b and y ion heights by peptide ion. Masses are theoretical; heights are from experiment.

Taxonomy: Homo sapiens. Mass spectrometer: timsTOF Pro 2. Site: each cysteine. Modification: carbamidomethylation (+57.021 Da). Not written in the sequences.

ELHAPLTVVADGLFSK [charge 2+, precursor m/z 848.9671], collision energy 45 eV
234.1448 [14] [y2+]
380.1928 [100] [b3+]
381.2133 [15] [y3+]
451.2299 [80] [b4+]
494.2973 [27] [y4+]
551.3188 [20] [y5+]
661.3668 [18] [b6+]
666.3457 [31] [y6+]
737.3828 [25] [y7+]
836.4512 [20] [y8+]
861.4829 [12] [b8+]
935.5197 [20] [y9+]
960.5513 [16] [b9+]
1031.5884 [19] [b10+]
1036.5674 [12] [y10+]
1149.6514 [26] [y11+]
1203.6368 [11] [b12+]
1246.7042 [28] [y12+]
1316.7208 [14] [b13+]
1317.7413 [23] [y13+]

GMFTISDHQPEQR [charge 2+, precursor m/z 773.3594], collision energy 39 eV
437.1853 [63] [b4+]
529.2729 [55] [y4+]
550.2694 [41] [b5+]
637.3014 [59] [b6+]
657.3315 [100] [y5+]
752.3284 [21] [b7+]
794.3904 [73] [y6+]
909.4173 [91] [y7+]
996.4493 [84] [y8+]

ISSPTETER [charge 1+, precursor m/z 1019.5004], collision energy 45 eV
405.2092 [100] [y3+]
615.2985 [54] [b6+]
732.3522 [60] [y6+]
819.3843 [72] [y7+]
845.3887 [58] [b8+]

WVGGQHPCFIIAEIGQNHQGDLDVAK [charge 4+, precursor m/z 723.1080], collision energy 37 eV
218.1499 [71] [y2+]
286.1550 [35] [b2+]
317.2183 [79] [y3+]
343.1765 [23] [b3+]
381.6877 [19] [b7++]
400.1979 [26] [b4+]
432.2453 [43] [y4+]
491.7513 [100] [y9++]
528.2565 [23] [b5+]
535.2372 [32] [b9++]
545.3293 [29] [y5+]
548.7727 [46] [y10++]
591.7793 [14] [b10++]
641.3127 [33] [y12++]
648.3214 [52] [b11++]
660.3563 [20] [y6+]
665.3154 [38] [b6+]
683.8399 [32] [b12++]
697.8548 [37] [y13++]
717.3777 [73] [y7+]
762.3682 [14] [b7+]
762.3761 [32] [y14++]
797.8947 [29] [y15++]
833.4139 [35] [b15++]
845.4363 [50] [y8+]
854.4366 [43] [y16++]
897.4432 [39] [b16++]
910.9787 [43] [y17++]
982.4952 [12] [y9+]
984.5129 [55] [y18++]
1064.5282 [52] [y19++]
1069.4673 [27] [b9+]
1096.5382 [23] [y10+]
1113.0546 [43] [y20++]
1115.5342 [43] [b20++]
1181.5841 [21] [y21++]
1182.5513 [16] [b10+]
1224.5968 [17] [y11+]
1229.5897 [52] [b22++]
1281.6182 [35] [y12+]
1394.7023 [26] [y13+]
1523.7449 [25] [y14+]
1594.7820 [19] [y15+]

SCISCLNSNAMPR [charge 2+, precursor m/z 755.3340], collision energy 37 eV
248.0699 [100] [b2+]
272.1717 [60] [y2+]
361.1540 [66] [b3+]
403.2122 [70] [y3+]
448.1860 [65] [b4+]
474.2493 [78] [y4+]
588.2922 [72] [y5+]
608.2167 [68] [b5+]
675.3243 [55] [y6+]
721.3008 [36] [b6+]
789.3672 [100] [y7+]
902.4512 [51] [y8+]
1062.4819 [29] [y9+]
1149.5139 [93] [y10+]
1262.5980 [77] [y11+]

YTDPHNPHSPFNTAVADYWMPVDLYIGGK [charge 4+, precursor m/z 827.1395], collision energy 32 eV
481.2713 [63] [y9++]
546.7916 [63] [y10++]
765.4141 [65] [y7+]
875.4026 [100] [b16++]
932.9161 [48] [b17++]
961.5353 [56] [y9+]
1014.4478 [46] [b18++]
1092.5758 [24] [y10+]
1107.4874 [29] [b19++]
1173.0077 [42] [b20++]

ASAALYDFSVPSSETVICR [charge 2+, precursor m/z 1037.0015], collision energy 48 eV
335.1496 [47] [y2+]
414.2347 [58] [b5+]
448.2337 [100] [y3+]
692.3250 [47] [b7+]
839.3934 [25] [b8+]
926.4254 [41] [b9+]
1025.4939 [50] [b10+]
1048.5092 [54] [y9+]
1147.5776 [74] [y10+]
1234.6096 [57] [y11+]
1296.6107 [31] [b13+]
1496.7050 [66] [y13+]

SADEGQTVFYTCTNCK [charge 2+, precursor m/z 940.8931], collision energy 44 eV
274.1034 [77] [b3+]
403.1460 [67] [b4+]
421.1864 [100] [y3+]
460.1674 [52] [b5+]
522.2341 [7] [y4+]
588.2260 [70] [b6+]
682.2647 [21] [y5+]
689.2737 [54] [b7+]
783.3124 [33] [y6+]
788.3421 [47] [b8+]
935.4105 [84] [b9+]
946.3757 [77] [y7+]
1093.4441 [82] [y8+]
1098.4739 [6] [b10+]
1192.5126 [90] [y9+]
1293.5602 [47] [y10+]

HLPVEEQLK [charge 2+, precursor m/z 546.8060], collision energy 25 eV
251.1503 [66] [b2+]
447.2714 [43] [b4+]
517.2980 [53] [y4+]
576.3140 [100] [b5+]
646.3406 [74] [y5+]
705.3566 [56] [b6+]
842.4618 [51] [y7+]
946.4993 [30] [b8+]

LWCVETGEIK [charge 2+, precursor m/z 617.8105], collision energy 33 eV
300.1707 [52] [b2+]
446.2609 [50] [y4+]
547.3086 [42] [y5+]
559.2697 [31] [b4+]
676.3512 [100] [y6+]
775.4196 [55] [y7+]
789.3600 [41] [b6+]
935.4503 [75] [y8+]
1121.5295 [19] [y9+]

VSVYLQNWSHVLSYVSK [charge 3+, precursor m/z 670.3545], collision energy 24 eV
449.2395 [77] [b4+]
562.3235 [24] [b5+]
603.3193 [73] [y10++]
657.3355 [28] [b11++]
660.3408 [69] [y11++]
690.3821 [48] [b6+]
696.3926 [38] [y6+]
724.3701 [49] [y12++]
780.9121 [59] [y13++]
804.4250 [27] [b7+]
862.4437 [100] [y14++]
911.9780 [79] [y15++]
932.5200 [23] [y8+]
955.4940 [75] [y16++]
1019.5520 [25] [y9+]